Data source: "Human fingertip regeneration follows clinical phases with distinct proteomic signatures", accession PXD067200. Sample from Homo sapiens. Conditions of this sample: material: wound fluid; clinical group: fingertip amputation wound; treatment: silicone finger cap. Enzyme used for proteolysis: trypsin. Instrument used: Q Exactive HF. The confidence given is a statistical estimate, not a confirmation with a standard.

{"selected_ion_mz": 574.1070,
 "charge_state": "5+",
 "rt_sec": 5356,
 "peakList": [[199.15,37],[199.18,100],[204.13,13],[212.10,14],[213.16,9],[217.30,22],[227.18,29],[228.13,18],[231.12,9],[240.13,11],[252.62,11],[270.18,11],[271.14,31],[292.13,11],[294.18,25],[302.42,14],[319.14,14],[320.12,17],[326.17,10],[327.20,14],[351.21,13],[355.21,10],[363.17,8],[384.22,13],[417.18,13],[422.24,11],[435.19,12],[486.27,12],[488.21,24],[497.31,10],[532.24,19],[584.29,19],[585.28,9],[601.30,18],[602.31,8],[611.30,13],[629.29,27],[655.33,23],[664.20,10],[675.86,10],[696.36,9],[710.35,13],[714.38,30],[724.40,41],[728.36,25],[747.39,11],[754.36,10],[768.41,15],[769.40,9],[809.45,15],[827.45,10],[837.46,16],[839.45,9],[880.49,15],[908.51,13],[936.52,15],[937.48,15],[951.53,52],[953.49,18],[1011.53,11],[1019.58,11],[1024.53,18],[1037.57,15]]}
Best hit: [+57.0215]-EFTPPVQAAYQKVVAGVANALAHKYH
Estimated confidence: 40%
Not ruled out: none
Neutral mass: 2865.499 Da
Peak annotations: 228.13 (internal-VAG), 270.18 (internal-VVA), 271.14 (internal-QAA), 294.18 (internal-PPV), 319.14 (y2), 327.20 (internal-VVAG), 363.17 (internal-AYQ), 417.18 (b3-H2O), 422.24 (internal-PPVQ), 435.19 (b3), 532.24 (b4), 584.29 (y4), 601.30 (a5), 629.29 (b5), 655.33 (y5), 675.86 (y13 2+), 710.35 (b6-H2O), 728.36 (b6), 768.41 (y6), 839.45 (y7), 953.49 (y8), 1024.53 (y9)